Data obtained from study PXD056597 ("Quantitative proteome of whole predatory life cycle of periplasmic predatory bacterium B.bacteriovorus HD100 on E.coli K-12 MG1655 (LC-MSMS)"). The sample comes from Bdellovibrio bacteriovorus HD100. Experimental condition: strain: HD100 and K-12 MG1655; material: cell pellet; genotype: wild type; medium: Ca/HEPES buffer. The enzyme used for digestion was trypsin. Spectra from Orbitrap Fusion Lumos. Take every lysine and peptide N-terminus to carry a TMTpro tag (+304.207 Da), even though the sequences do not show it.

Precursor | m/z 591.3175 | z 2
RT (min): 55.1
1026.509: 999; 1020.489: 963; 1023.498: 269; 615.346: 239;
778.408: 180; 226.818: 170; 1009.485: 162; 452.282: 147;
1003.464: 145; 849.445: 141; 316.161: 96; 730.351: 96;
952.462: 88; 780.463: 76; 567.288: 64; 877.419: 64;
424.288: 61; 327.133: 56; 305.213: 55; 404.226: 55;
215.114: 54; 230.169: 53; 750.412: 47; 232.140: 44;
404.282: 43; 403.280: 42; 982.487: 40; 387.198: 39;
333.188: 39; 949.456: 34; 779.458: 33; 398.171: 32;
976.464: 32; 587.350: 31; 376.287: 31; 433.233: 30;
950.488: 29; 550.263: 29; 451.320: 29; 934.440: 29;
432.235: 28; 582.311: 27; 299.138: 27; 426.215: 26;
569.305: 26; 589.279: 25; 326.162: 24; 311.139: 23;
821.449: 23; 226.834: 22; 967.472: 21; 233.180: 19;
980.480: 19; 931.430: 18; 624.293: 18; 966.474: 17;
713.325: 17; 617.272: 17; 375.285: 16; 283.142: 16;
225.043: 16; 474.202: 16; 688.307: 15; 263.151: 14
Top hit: FYYATGR
Assignment confidence: 99%
Also possible: -
Chemical formula: C50[13C]7H81N11[15N]2O14
Monoisotopic mass: 1180.6201 Da
Bond coverage: 5 of 6
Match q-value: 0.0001
Taxon: Bdellovibrio bacteriovorus
Measured neutral mass: 1180.620 Da
Peak identities: [(232.14, "y2"), (333.19, "y3"), (404.23, "y4"), (567.29, "y5"), (730.35, "y6"), (452.28, "b1"), (615.35, "b2"), (778.41, "b3"), (849.45, "b4"), (950.49, "b5"), (215.11, "y2-NH3"), (316.16, "y3-NH3"), (387.20, "y4-NH3"), (550.26, "y5-NH3"), (713.33, "y6-NH3"), (424.29, "a1"), (587.35, "a2"), (750.41, "a3"), (821.45, "a4"), (582.31, "precursor-H2O++"), (398.17, "int. YYA"), (305.21, "cleaved tag")]